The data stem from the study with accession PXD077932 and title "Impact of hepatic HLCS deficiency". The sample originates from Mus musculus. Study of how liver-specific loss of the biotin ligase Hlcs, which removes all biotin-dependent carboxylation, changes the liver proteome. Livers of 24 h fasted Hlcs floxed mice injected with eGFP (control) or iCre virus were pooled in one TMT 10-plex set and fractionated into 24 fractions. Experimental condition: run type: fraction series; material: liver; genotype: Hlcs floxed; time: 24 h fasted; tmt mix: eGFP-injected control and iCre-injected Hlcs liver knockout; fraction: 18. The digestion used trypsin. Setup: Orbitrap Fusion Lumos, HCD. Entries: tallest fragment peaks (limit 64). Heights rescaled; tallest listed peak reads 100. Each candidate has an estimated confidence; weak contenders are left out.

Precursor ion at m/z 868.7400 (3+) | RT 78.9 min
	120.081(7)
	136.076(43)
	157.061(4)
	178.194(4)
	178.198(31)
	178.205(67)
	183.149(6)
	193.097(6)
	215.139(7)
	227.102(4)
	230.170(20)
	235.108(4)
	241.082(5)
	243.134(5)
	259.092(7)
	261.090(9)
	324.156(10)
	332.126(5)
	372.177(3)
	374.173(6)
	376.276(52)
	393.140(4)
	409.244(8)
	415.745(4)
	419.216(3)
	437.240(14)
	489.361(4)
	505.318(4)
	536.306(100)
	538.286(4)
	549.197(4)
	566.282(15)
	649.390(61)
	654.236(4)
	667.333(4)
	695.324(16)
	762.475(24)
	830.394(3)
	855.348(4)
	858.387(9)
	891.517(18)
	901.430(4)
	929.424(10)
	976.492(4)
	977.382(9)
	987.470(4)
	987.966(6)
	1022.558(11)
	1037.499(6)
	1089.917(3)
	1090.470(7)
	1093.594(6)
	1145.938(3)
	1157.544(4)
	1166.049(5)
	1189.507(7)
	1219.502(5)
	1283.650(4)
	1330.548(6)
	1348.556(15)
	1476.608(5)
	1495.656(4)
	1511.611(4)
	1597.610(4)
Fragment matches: y1 +K[TMT6plex] = 376.28, y2 +C[Carbamidomethyl] = 536.31, y3 +L = 649.39, y4 +L = 762.48, y5 +E = 891.52, y6 +M = 1022.56, y7 +A = 1093.59, b4 = 393.14, b7 +SSS = 654.24, b10 +PPE = 977.38, b11 +I = 1090.47, b12 +E = 1219.50, b13 +E = 1348.56, b14 +Y = 1511.61, b6-H2O = 549.20, b13-H2O = 1330.55, a2 = 193.10, internal EI-CO = 215.14, internal PE = 227.10, internal YA = 235.11, internal EE-H2O = 241.08, internal EI = 243.13, internal EE = 259.09, internal ME = 261.09, internal PPE = 324.16, internal AME = 332.13, internal EIE = 372.18, internal MEL = 374.17, internal PPEI = 437.24, internal PPEIE = 566.28, internal PPEIEE = 695.32, Imm-Y = 136.08, cleaved tag = 230.17
Peptide: GYGDSSSPPEIEEYAMELLC[Carbamidomethyl]K[TMT6plex]
Estimated probability: 99%
Other contenders: n/a
Modifications: carbamidomethylation on C20 and a TMT 6/10/11-plex tag on K21; Explained intensity: 68%; Bond coverage: 13 of 20; Protein: Bifunctional epoxide hydrolase 2 (Ephx2, P34914); Precursor neutral mass: 2603.198 Da; Order not fixed by the main ion series: G1-D4, P8-E10